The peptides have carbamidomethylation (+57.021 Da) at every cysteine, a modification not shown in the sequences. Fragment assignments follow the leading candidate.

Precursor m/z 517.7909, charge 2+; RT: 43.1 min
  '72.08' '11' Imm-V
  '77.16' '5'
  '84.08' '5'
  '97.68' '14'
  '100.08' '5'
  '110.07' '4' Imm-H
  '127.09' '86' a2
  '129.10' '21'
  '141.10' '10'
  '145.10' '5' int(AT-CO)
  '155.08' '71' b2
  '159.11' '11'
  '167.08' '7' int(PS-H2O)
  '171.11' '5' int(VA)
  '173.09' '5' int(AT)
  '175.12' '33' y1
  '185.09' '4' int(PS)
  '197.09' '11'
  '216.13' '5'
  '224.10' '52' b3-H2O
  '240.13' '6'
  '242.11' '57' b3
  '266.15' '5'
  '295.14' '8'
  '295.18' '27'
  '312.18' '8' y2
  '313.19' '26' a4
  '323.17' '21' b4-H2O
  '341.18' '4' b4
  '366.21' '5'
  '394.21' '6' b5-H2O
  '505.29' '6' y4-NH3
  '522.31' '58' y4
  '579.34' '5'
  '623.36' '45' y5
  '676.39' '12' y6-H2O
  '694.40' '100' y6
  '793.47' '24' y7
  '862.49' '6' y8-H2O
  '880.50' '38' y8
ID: GPSVATPLHR [99%]
Molecular formula: C45H75N15O13
Monoisotopic mass: 1033.5669 Da
Cleavages seen: 7 of 9
Source protein: Uncharacterized protein (LtaPh_3642500, A0A640KVA3)
Location: 145-154
Measured neutral mass: 1033.567 Da
Order not fixed by the main ion series: G1-P2, P7-L8

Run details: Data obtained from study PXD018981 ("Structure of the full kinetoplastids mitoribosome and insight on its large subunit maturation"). The study's record names Leishmania tarentolae and Trypanosoma cruzi cruzi. The sample was digested using trypsin. Fragmentation: HCD; instrument: Q Exactive.